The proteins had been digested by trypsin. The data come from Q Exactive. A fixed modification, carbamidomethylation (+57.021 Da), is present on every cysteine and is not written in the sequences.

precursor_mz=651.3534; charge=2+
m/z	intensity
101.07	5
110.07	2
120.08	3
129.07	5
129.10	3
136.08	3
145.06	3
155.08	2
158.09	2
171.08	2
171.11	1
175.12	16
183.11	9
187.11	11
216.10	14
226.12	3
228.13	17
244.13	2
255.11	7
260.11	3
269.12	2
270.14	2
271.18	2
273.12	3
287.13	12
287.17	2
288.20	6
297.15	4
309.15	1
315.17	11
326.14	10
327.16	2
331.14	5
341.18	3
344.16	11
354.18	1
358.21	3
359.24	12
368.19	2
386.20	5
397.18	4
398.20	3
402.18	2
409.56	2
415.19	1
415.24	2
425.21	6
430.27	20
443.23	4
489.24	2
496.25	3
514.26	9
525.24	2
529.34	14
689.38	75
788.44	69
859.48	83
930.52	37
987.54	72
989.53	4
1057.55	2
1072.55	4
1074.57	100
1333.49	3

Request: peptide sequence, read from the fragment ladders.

Converting the precursor at m/z 651.3534 (2+) to neutral mass gives 1300.692 Da.

The y series is read from the C-terminus and starts from water plus a proton (19.018):
y1 175.12: +156.10 = R
y2 288.20: +113.08 = L/I
y3 359.24: +71.04 = A
y4 430.27: +71.03 = A
y5 529.34: +99.07 = V
y6 689.38: +160.04 = C(+57.02)
y7 788.44: +99.06 = V
y8 859.48: +71.04 = A
y9 930.52: +71.04 = A
y10 987.54: +57.02 = G
y11 1074.57: +87.03 = S
The whole peptide (MH+) lies 227.13 above the last y ion, matching a mass that would fit A + R, or L/I + N, or Q + V

b ladder (N-terminus first), start = proton (1.007):
b? 129.07: +128.06 = a mass that would fit Q, or A + G
b? 228.13: +99.06 = V
b? 315.17: +87.04 = S
b? 443.23: +128.06 = a mass that would fit Q, or A + G
b? 514.26: +71.03 = A

Together the steps give [gap 128.06]VSGAAVCVAALR, with each open stretch written as its mass. I and L are not distinguished.

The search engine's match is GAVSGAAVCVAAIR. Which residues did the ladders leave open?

128.06: GA, 128.059 by calculation
The whole peptide comes to 1300.692 Da, against 1300.692 measured.

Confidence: 0.99
Peak identities:
mz,ion
101.07,a2
129.07,b2
145.06,int(SG)
158.09,y1-NH3
171.11,int(AV)
175.12,y1
187.11,int(VS)
216.10,int(SGA)
226.12,int(VSG-H2O)
228.13,b3
244.13,int(VSG)
260.11,int(VC)
271.18,y2-NH3
287.13,int(SGAA)
288.20,y2
297.15,b4-H2O
315.17,b4
331.14,int(AVC)
354.18,b5-H2O
359.24,y3
402.18,int(AAVC)
425.21,b6-H2O
430.27,y4
443.23,b6
496.25,b7-H2O
514.26,b7
529.34,y5
689.38,y6
788.44,y7
859.48,y8
930.52,y9
987.54,y10
1057.55,y11-NH3
1074.57,y11